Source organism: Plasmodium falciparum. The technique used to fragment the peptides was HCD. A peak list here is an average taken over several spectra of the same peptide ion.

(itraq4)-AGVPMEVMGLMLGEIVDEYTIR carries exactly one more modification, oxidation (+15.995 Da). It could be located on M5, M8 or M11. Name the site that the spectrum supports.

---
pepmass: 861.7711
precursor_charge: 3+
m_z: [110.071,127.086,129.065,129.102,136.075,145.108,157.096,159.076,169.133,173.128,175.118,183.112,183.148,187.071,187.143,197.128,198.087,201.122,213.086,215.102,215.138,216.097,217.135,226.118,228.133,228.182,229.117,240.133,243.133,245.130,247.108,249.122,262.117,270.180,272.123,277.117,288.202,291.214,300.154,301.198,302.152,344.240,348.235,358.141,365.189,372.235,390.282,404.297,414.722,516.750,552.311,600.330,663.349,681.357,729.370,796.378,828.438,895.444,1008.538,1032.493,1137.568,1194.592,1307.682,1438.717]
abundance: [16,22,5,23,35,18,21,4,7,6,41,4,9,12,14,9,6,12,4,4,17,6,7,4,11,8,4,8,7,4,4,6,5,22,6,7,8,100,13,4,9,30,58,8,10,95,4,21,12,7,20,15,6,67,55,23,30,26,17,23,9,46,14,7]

It is on M8, making the peptide (itraq4)-AGVPMEVM(ox)GLMLGEIVDEYTIR. b(5) at 600.330, b(6) at 729.370 and b(7) at 828.438: consistent with M8, not with M5. The site that agrees with b(9) at 1032.493 and y(12) at 1438.717 is M8 and not M11.

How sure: 99%
Assigned peaks: int GV-28 at 129.102, imm. Y at 136.075, cleaved tag at 145.108, int GV at 157.096, int GE-28 at 159.076, int VP-28 at 169.133, y(1) at 175.118, int GE at 187.071, int TI-28 at 187.143, int VP at 197.128, int EV-28 at 201.122, int VD at 215.102, int TI at 215.138, int LM-28 at 217.135, int EV at 229.117, int EI at 243.133, int LM at 245.130, int VM(ox) at 247.108, y(2) at 288.202, int LGE at 300.154, int GLM at 302.152, a(3) at 344.240, int PME at 358.141, b(3) at 372.235, y(4) at 552.311, b(5) at 600.330, y(5)-18 at 663.349, y(5) at 681.357, b(6) at 729.370, y(6) at 796.378, b(7) at 828.438, y(7) at 895.444, y(8) at 1008.538, b(9) at 1032.493, y(9) at 1137.568, y(10) at 1194.592, y(11) at 1307.682, y(12) at 1438.717